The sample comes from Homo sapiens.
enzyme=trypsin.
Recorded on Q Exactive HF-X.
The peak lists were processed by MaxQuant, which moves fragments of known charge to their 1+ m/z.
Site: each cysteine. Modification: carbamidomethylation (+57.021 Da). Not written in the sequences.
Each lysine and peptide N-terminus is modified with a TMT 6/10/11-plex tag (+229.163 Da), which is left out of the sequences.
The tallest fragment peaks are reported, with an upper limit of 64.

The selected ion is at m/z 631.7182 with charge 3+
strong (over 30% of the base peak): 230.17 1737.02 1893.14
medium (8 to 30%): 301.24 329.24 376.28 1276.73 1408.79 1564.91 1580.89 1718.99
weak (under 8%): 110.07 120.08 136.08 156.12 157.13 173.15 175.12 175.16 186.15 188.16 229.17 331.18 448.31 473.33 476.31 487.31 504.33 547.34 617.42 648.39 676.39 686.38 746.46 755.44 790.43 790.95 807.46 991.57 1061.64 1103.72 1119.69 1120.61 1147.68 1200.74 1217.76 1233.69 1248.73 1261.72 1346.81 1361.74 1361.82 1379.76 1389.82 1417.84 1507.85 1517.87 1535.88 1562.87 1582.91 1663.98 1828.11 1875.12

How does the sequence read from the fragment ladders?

Precursor neutral mass is 1892.133 Da (m/z 631.7182, charge state 3+).

The y ions, taken from the C-terminus, build up from water plus a proton (19.018):
y1 376.28: +357.26 = K(+229.16)
y2 504.33: +128.05 = Q
y3 617.42: +113.09 = L/I
y4 746.46: +129.04 = E
y5 1103.72: +357.26 = K(+229.16)
y6 1217.76: +114.04 = N
y7 1346.81: +129.05 = E
y8 1417.84: +71.03 = A
y9 1564.91: +147.07 = F
Intact peptide (MH+) less the final y ion: 328.23 = V with the terminal +229.16

From a start of one proton (1.007), the b ions read from the N-terminal end:
b1 329.24: +328.23 = V with the terminal +229.16
b2 476.31: +147.07 = F
b3 547.34: +71.03 = A
b4 676.39: +129.05 = E
b5 790.43: +114.04 = N
b6 1147.68: +357.25 = K(+229.16)
b7 1276.73: +129.05 = E
b8 1389.82: +113.09 = L/I
b9 1517.87: +128.05 = Q
Interval from the last b ion to the full peptide (MH+ less H2O): 357.26 = K(+229.16)

The sequence assigned to this spectrum is VFAENKEIQK, and its computed mass is 1892.134 Da. Caveat: nothing in these steps tells L from I.

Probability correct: 99%
Annotated peaks:
mz,ion
1893.14,precursor
230.17,whole tag
1564.91,y9
329.24,b1
1276.73,b7
301.24,a1
376.28,y1
504.33,y2
1217.76,y6
1417.84,y8
617.42,y3
476.31,b2
1389.82,b8
1517.87,b9
746.46,y4
547.34,b3
1248.73,a7
676.39,b4
1103.72,y5
1147.68,b6
1346.81,y7
1361.82,a8
790.43,b5
487.31,y2-NH3
1119.69,a6
648.39,a4
120.08,imm F
448.31,a2
1200.74,y6-NH3